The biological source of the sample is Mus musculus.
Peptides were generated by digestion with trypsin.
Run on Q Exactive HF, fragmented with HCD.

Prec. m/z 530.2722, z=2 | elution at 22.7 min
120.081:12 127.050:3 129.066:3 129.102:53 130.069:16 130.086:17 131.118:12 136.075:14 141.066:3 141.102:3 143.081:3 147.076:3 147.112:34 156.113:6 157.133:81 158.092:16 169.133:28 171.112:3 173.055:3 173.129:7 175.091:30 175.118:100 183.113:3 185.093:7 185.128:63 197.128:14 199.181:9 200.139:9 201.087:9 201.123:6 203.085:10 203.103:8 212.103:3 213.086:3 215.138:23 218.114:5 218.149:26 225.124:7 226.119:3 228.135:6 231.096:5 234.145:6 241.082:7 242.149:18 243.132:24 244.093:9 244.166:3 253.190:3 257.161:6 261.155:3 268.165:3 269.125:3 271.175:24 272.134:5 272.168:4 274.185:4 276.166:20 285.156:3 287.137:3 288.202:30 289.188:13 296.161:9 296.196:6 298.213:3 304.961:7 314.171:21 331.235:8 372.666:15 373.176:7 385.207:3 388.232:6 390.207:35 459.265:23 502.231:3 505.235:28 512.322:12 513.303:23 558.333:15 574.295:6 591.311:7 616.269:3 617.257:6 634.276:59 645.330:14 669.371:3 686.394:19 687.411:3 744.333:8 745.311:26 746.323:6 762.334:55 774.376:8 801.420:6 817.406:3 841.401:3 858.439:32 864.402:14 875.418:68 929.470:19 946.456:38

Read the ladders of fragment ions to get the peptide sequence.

Precursor neutral mass is 1058.530 Da (m/z 530.2722, charge state 2+).

y series, C-terminal residue first, counted from water plus a proton (19.018):
y1 175.118: +156.100 = R
y3 390.207: +215.089 = a gap that fits N + T, or Q + S (order open)
y4 505.235: +115.028 = D
y5 634.276: +129.041 = E
y6 762.334: +128.058 = Q
y7 875.418: +113.084 = L/I
y8 946.456: +71.038 = A
From the final y ion to the full peptide (MH+): 113.08 = L/I

We read the b series from the N-terminus, starting from a proton (1.007):
b2 185.128: +184.121 = a gap that fits A + L/I (order open)
b3 298.213: +113.085 = L/I

Partial sequence: LALQED[gap 215.089]R. Each L may be isoleucine.

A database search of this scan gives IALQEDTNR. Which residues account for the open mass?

The gap of 215.089 is TN, calculated 215.091.
Whole peptide: calculated 1058.536 Da, measured 1058.530.

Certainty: confident, 99%
Interpreted peaks: 157.133 a2+, 158.092 y1-NH3+, 175.118 y1+, 185.128 b2+, 242.149 int LQ, 272.134 y2-NH3+, 298.213 b3+, 372.666 y6-H2O++, 390.207 y3+, 505.235 y4+, 616.269 y5-H2O+, 634.276 y5+, 745.311 y6-NH3+, 762.334 y6+, 875.418 y7+, 946.456 y8+
Likely co-fragmented peptide: MAGDQVANVR [z=2] - 203.085 b2+, 274.185 y2+, 388.232 y3+, 459.265 y4+, 558.333 y5+, 686.394 y6+, 801.420 y7+, 858.439 y8+, 929.470 y9+